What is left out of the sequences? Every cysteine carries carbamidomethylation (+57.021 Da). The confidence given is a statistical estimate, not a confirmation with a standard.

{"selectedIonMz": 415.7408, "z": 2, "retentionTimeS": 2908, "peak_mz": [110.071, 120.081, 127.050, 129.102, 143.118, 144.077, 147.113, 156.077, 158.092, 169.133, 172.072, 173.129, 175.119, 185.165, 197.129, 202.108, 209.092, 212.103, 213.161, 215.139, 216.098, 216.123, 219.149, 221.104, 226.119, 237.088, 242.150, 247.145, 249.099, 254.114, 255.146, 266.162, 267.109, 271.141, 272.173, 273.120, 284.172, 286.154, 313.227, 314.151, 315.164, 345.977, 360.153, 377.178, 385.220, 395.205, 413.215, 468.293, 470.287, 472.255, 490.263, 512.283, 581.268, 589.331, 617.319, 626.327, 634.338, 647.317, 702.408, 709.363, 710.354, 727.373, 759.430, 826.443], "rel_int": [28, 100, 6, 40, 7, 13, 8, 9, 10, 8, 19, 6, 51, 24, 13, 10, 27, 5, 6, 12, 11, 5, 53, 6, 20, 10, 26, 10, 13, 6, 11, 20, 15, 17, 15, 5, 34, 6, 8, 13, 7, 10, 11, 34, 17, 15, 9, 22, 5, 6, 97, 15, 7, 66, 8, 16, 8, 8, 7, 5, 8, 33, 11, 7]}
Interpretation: AGLVISDR
How sure: 0.99
Modified residues: none
Calculated mass: 829.4658 Da
Error: +1.5 ppm
Intensity explained: 28%
Bonds covered: 5 of 7
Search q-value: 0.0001
Protein match: Possible transcriptional regulatory protein (Probably ArsR-family) (Rv2640c, I6Y1A7)
Protein positions: 85-92
Residues whose order the peaks leave open: G2-L3, S6-D7
Fragment annotation: 158.092: y1-NH3; 175.119: y1; 242.150: b3; 273.120: y2-NH3; 360.153: y3-NH3; 377.178: y3; 472.255: y4-H2O; 490.263: y4; 589.331: y5; 759.430: y7
Probable second peptide in the scan: NGVFVTNVEHK/3 at m/z 415.22, with 147.113: y1; 172.072: b2; 271.141: b3; 284.172: y2; 413.215: y3; 512.283: y4; 626.327: y5; 727.373: y6; 826.443: y7

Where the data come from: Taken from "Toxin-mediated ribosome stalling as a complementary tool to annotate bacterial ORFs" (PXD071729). The sample was taken from Mycobacterium tuberculosis H37Rv. The protease used was trypsin. Spectrometer: Orbitrap Eclipse.